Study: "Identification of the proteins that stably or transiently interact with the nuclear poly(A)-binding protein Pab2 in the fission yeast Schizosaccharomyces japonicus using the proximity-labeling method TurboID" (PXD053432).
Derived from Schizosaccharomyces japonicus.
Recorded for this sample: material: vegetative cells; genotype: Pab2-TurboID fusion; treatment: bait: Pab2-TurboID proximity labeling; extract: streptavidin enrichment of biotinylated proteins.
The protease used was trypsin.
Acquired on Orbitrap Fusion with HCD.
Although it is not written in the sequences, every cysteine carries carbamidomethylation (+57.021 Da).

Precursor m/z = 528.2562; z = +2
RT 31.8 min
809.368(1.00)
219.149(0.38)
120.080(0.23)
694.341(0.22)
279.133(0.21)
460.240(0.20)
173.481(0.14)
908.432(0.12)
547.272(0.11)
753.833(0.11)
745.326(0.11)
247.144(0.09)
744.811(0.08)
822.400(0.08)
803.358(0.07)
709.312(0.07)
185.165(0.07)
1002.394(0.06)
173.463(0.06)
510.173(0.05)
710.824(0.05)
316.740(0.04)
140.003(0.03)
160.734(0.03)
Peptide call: FVDFSPSEK
Match probability: 99%
Mass error: +0.7 ppm | Explained intensity: 65% | Cleavages seen: 5 of 8 | Source protein: Eukaryotic translation initiation factor 3 subunit B (tif302, B6K7M8) | Residues: 237-245 | Measured neutral mass: 1054.498 Da
Annotated peaks:
809.368(1.00) [y7+]
219.149(0.38) [a2+]
120.080(0.23) [immonium F]
694.341(0.22) [y6+]
279.133(0.21) [unknown]
460.240(0.20) [y4+]
173.481(0.14) [unknown]
908.432(0.12) [y8+]
547.272(0.11) [y5+]
753.833(0.11) [unknown]
745.326(0.11) [unknown]
247.144(0.09) [b2+]
744.811(0.08) [unknown]
822.400(0.08) [unknown]
803.358(0.07) [unknown]
709.312(0.07) [unknown]
185.165(0.07) [unknown]
1002.394(0.06) [unknown]
173.463(0.06) [unknown]
510.173(0.05) [unknown]
710.824(0.05) [unknown]
316.740(0.04) [unknown]
140.003(0.03) [unknown]
160.734(0.03) [unknown]